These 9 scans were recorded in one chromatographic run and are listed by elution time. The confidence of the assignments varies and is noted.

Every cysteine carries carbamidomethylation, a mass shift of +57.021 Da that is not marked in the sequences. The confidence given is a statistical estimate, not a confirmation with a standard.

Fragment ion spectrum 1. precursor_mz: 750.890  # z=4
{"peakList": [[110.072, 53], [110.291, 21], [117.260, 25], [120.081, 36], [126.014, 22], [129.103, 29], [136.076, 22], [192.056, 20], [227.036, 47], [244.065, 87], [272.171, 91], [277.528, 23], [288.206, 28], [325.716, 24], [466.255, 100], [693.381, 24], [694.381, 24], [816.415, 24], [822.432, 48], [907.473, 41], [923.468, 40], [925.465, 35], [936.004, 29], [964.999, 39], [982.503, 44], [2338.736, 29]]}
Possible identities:
  VN(deam)RIDM(ox)VNLDGSYRVTLITENLGHPR via the M+1 peak: 25%
  VNRIDM(ox)VN(deam)LDGSYRVTLITENLGHPR via the M+1 peak: 20%
  VNRIDM(ox)VNLDGSYRVTLITENLGHPR via the M+2 peak: 15%
  other: 40%
Either deamidation, or the instrument picked a heavier isotope.
Marked peaks, assuming the first:
466.255  y4+
272.171  y2+
110.072  immonium H
822.432  y7+
982.503  b17++
923.468  y8+
694.381  y6+ M+1
693.381  y6+
136.076  immonium Y

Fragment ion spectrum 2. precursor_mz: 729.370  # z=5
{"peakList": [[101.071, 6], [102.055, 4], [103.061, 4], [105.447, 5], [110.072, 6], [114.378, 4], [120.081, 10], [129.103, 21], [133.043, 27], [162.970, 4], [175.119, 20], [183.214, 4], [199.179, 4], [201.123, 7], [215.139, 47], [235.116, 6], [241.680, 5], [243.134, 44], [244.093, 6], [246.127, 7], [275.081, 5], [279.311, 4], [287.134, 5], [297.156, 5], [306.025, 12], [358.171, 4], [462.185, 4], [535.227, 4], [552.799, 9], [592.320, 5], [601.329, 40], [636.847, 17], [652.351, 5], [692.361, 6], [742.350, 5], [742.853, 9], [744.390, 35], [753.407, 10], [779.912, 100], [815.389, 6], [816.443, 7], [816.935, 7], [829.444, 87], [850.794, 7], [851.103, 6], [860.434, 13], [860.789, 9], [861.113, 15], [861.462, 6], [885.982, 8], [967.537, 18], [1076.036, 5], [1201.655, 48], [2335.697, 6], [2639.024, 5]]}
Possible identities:
  IESSSASLAN(deam)GHTLDLNCLVASQAPHTITWYKR via the M+1 peak: 45%
  IESSSASLANGHTLDLNCLVASQAPHTITWYKR via the M+2 peak: 40%
  IESSSASLANGHTLDLN(deam)CLVASQAPHTITWYKR via the M+1 peak: 10%
Either deamidation, or the instrument picked a heavier isotope.
Marked peaks, assuming the first:
779.912  y13++
829.444  y14++
1201.655  y9+
215.139  a2+
243.134  b2+
601.329  y9++
744.390  y12++
133.043  immonium C(cam)
175.119  y1+
967.537  y7+
636.847  y10++
753.407  y5+
552.799  y8++
742.853  b15++
885.982  y15++
201.123  SL internal
101.071  immonium Q
692.361  y11-NH3++
110.072  immonium H
244.093  AN(deam)G internal
275.081  NC internal
592.320  y9-H2O++
287.134  ASQ internal
652.351  y4+
297.156  QAP internal
358.171  ASQA internal
102.055  immonium E

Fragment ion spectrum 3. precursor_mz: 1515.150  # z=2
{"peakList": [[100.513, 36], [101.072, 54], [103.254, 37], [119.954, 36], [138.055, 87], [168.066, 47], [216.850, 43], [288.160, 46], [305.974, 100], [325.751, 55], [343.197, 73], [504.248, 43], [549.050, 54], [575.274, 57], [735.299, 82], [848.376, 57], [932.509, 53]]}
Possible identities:
  TLQLSGSTYCMPMCSSTQFLCANNEK via the M+1 peak: 50%
  TLQLSGSTYCMPMCSSTQ(deam)FLCANNEK: 5%
  other: 45%
Either deamidation, or the instrument picked a heavier isotope.
Marked peaks, assuming the first:
735.299  y6+
343.197  b3+
575.274  y5+
101.072  immonium Q
504.248  y4+

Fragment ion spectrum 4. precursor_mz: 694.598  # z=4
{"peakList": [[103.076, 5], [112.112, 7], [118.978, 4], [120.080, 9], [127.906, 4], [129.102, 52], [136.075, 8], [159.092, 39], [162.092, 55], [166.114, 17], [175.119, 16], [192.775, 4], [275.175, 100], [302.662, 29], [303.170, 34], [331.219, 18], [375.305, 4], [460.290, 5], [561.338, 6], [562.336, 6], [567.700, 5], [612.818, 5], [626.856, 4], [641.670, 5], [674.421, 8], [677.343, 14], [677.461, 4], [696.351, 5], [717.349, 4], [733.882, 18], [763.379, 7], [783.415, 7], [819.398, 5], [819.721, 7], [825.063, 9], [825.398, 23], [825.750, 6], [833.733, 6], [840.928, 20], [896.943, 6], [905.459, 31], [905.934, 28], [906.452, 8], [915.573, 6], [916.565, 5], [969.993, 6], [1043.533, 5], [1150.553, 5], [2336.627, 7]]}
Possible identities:
  MQVTMSLSSLVGTSQNFNEEFLRR via the M+1 peak: 30%
  other: 70%
Marked peaks:
905.459  y15++
331.219  y2+
166.114  y2++
175.119  y1+
120.080  immonium F
896.943  y15-NH3++
612.818  y9++

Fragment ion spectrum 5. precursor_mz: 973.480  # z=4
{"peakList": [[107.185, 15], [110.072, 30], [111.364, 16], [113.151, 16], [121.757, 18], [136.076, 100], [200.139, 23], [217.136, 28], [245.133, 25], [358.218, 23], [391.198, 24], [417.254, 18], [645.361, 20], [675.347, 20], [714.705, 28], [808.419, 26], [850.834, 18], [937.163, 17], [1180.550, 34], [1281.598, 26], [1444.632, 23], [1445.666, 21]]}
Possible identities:
  MILVHQLSHPWGIAVHDSFLYYTDEQYEVIER via the M+2 peak: 50%
  MILVHQ(deam)LSHPWGIAVHDSFLYYTDEQYEVIER via the M+1 peak: 10%
  other: 40%
Either deamidation, or the instrument picked a heavier isotope.
Marked peaks, assuming the first:
136.076  immonium Y
1180.550  y9+
110.072  immonium H
217.136  a2+
1281.598  y10+
808.419  y6+
245.133  b2+
1444.632  y11+
358.218  b3+
645.361  y5+

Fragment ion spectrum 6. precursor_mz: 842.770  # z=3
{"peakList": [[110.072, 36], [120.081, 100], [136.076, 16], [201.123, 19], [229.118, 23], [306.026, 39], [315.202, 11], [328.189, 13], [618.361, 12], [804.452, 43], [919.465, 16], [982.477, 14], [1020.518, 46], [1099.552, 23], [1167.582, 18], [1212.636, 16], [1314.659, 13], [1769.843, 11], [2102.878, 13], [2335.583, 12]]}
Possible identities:
  (ac)-SVVVHPFAGYLFFTDWFRPAK: 85%
  other: 15%
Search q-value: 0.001
Marked peaks:
120.081  immonium F
1020.518  y8+
804.452  y6+
110.072  immonium H
1099.552  b10+
229.118  b2+
201.123  a2+
1167.582  y9+
1212.636  b11+
136.076  immonium Y
919.465  y7+
1314.659  y10+
328.189  b3+
618.361  y5+
315.202  y3+

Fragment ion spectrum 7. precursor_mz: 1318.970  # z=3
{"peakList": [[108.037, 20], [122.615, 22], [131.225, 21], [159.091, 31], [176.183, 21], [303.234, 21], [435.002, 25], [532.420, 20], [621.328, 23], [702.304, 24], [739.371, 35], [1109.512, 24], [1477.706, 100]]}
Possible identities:
  IESAWMNGEDRNILVFEDLGWPTGLSIDYLNNDR via the M+2 peak: 45%
  IESAWMN(deam)GEDRNILVFEDLGWPTGLSIDYLNNDR via the M+1 peak: 15%
  other: 40%
Either deamidation, or the instrument picked a heavier isotope.
Marked peaks, assuming the first:
1477.706  y13+
739.371  y13++
159.091  immonium W
1109.512  y9+
702.304  b12++

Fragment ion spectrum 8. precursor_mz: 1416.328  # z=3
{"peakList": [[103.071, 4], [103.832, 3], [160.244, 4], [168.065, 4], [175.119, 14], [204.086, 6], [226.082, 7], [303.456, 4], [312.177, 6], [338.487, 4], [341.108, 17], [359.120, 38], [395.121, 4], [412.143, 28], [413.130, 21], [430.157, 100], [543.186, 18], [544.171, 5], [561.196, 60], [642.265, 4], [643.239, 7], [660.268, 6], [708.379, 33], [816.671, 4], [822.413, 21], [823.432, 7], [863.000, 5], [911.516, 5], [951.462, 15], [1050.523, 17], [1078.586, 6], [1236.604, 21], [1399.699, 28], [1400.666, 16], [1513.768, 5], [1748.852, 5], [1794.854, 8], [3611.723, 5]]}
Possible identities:
  (ac)-SNDAMVPIAGIQNGLDVEFDDAEQYIYWVENPGEIHR: 35%
  other: 65%
Marked peaks:
430.157  b4+
561.196  b5+
359.120  b3+
708.379  y6+
412.143  b4-H2O+
1399.699  y11+
1236.604  y10+
822.413  y7+
413.130  b4-NH3+
543.186  b5-H2O+
341.108  b3-H2O+
1050.523  y9+
951.462  y8+
175.119  y1+
643.239  b6-NH3+
226.082  b2-H2O+
312.177  y2+
660.268  b6+
544.171  b5-NH3+
642.265  b6-H2O+

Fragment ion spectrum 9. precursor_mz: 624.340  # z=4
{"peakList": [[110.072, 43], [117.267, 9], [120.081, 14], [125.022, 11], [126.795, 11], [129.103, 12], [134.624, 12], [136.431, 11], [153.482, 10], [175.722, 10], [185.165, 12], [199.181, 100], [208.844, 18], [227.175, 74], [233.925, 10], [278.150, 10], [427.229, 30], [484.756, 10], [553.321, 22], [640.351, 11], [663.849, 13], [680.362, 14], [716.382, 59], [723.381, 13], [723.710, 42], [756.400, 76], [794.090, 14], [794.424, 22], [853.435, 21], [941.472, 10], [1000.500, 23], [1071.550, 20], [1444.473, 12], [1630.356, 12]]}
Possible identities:
  ILVESQNRGVAVGVAFHYHLQR via the M+1 peak: 40%
  ILVESQN(deam)RGVAVGVAFHYHLQR: 40%
  ILVESQ(deam)NRGVAVGVAFHYHLQR: 10%
Either deamidation, or the instrument picked a heavier isotope.
Marked peaks, assuming the first:
199.181  a2+
756.400  y20+++
227.175  b2+
716.382  y5+
110.072  immonium H
723.710  y19+++ M+1
427.229  y6++
1000.500  y7+
794.424  y21+++ M+1
553.321  y4+
853.435  y6+
1071.550  y8+
120.081  immonium F
794.090  y21+++
680.362  y18+++
723.381  y19+++
663.849  y11++

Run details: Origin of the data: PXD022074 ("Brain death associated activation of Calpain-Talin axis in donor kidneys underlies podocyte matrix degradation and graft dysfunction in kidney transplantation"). Sample: Homo sapiens. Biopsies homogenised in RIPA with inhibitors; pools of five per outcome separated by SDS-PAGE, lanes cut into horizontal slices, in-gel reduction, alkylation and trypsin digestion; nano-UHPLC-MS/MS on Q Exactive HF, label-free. Sample conditions: run type: fraction series; material: kidney cortex biopsy, pooled; fraction: gel slice 01. The protein sample was treated with trypsin for digestion. Instrument of acquisition: Q Exactive HF.